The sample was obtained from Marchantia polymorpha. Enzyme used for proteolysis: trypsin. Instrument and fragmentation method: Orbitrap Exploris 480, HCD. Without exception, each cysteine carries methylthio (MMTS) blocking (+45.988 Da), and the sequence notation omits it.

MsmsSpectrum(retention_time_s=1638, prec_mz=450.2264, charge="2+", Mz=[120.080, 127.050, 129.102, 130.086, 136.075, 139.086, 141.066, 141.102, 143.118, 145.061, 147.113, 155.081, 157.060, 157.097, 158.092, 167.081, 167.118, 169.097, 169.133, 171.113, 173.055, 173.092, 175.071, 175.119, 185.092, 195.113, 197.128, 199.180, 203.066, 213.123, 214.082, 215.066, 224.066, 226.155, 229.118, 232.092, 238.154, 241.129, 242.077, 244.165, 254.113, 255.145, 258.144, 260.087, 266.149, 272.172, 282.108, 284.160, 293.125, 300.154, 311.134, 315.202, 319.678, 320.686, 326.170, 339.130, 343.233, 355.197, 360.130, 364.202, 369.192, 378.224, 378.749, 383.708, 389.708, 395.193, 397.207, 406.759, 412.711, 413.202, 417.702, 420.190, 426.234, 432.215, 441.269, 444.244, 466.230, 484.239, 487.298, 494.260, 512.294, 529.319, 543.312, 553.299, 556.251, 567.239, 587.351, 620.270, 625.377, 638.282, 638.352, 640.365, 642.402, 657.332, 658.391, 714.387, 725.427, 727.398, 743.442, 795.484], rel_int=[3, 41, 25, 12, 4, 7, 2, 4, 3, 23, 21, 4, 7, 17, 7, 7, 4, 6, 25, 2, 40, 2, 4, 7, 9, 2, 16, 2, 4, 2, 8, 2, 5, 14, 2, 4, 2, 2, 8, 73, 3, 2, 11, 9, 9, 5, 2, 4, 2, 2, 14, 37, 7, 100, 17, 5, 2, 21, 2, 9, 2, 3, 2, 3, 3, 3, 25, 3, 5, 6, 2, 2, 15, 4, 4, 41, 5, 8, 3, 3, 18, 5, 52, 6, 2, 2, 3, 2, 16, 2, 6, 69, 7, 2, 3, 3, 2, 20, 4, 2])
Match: GDSPVEAPK
How sure: 99%
Other contenders: -
Mods: none; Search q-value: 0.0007; Organism: Marchantia polymorpha; Residues the ladder does not order: G1-D2
Annotation: y1-H2O+ 129.102, y1-NH3+ 130.086, int(AP-CO) 141.102, a2+ 145.061, y1+ 147.113, int(SP-CO) 157.097, int(SP-H2O) 167.081, int(AP) 169.097, int(PV-CO) 169.133, b2+ 173.055, int(DS-CO) 175.071, int(SP) 185.092, int(PV) 197.128, int(DS) 203.066, y2-H2O+ 226.155, int(VE) 229.118, a3+ 232.092, b3-H2O+ 242.077, y2+ 244.165, b3+ 260.087, int(SPV-H2O) 266.149, int(SPV) 284.160, int(VEA) 300.154, y3+ 315.202, y6++ 320.686, int(PVE) 326.170, b4-H2O+ 339.130, y7-H2O++ 355.197, y7++ 364.202, int(PVEA) 397.207, y8-H2O++ 412.711, y8-NH3++ 413.202, y4-H2O+ 426.234, y4+ 444.244, int(PVEAP) 494.260, y5+ 543.312, b6-H2O+ 567.239, b7-H2O+ 638.282, y6+ 640.365, y7+ 727.398